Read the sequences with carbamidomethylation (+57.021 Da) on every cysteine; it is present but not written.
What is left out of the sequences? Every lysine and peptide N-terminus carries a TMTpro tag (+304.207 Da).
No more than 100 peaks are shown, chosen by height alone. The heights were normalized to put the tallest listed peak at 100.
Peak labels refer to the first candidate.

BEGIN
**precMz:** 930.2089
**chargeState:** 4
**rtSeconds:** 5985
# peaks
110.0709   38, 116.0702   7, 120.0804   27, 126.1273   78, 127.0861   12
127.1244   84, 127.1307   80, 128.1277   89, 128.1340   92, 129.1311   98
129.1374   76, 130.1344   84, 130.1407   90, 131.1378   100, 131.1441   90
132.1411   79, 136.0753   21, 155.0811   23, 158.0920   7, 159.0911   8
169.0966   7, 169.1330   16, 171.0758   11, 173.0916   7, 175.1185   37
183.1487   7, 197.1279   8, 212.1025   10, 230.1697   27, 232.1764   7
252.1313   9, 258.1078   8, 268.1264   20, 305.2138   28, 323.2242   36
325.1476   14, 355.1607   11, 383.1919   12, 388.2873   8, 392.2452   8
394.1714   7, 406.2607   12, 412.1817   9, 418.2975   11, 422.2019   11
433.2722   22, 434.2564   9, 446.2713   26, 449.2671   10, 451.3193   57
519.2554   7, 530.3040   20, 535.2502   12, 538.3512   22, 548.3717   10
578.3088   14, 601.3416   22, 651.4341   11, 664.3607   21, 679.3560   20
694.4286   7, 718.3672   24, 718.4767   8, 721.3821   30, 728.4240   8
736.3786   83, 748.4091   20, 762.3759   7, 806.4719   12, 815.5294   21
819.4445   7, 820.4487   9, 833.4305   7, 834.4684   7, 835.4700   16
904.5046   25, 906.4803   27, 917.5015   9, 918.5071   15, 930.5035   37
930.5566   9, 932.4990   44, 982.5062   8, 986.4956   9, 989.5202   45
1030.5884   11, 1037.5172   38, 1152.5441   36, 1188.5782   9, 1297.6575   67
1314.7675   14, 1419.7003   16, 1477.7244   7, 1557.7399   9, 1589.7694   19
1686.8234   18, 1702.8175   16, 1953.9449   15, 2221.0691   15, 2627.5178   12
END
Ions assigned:
y1 +R: 175.12
y5: 530.30
y6 +A: 601.34
y7 +F: 748.41
y8 +A: 819.44
y9 +S: 906.48
y10 +M: 1037.52
y11 +D: 1152.54
y16: 1589.77
y17 +P: 1686.82
y20 +P(+15.99)PG: 1953.94
b1 +S: 392.25
b2 +G: 449.27
b3 +E: 578.31
b4 +T: 679.36
b5 +G: 736.38
b6 +P: 833.43
b7 +V: 932.50
b8 +G: 989.52
y1-NH3: 158.09
b5-H2O: 718.37
a7: 904.50
int PGP: 252.13
int P(+15.99)GS: 258.11
int PGP(+15.99): 268.13
int GP(+15.99)PG: 325.15
int P(+15.99)GSP: 355.16
int VGP(+15.99)P(+15.99): 383.19
int P(+15.99)GSPG: 412.18
int PGP(+15.99)PG: 422.20
int PGPPGP(+15.99): 519.26
immonium F: 120.08
whole tag: 305.21
reporter ion: 126.13
reporter ion: 127.12
reporter ion: 127.13
reporter ion: 128.13
reporter ion: 128.13
reporter ion: 129.13
reporter ion: 129.14
reporter ion: 130.13
reporter ion: 130.14
reporter ion: 131.14
reporter ion: 131.14
reporter ion: 132.14
Sequence: SGETGPVGP(+15.99)P(+15.99)GSPGPPGP(+15.99)PGPPGP(+15.99)GIDMSAFAGLGQR - long shot, 5%; else SGETGPVGP(+15.99)PGSPGP(+15.99)PGP(+15.99)PGPP(+15.99)GPGIDMSAFAGLGQR - long shot, 5%; else SGETGPVGP(+15.99)PGSPGPP(+15.99)GP(+15.99)PGPPGP(+15.99)GIDMSAFAGLGQR - long shot, 5%; else SGETGPVGPPGSP(+15.99)GP(+15.99)PGP(+15.99)PGPPGP(+15.99)GIDMSAFAGLGQR - long shot, 5%
Localization is not certain.
Neutral mass: 3716.806 Da

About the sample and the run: Sample organism: Mus musculus. Conditions of this sample: material: chondrocytes; extract: total protein (unenriched); fraction: 01. The protein sample was treated with trypsin for digestion. The data come from Orbitrap Fusion Lumos.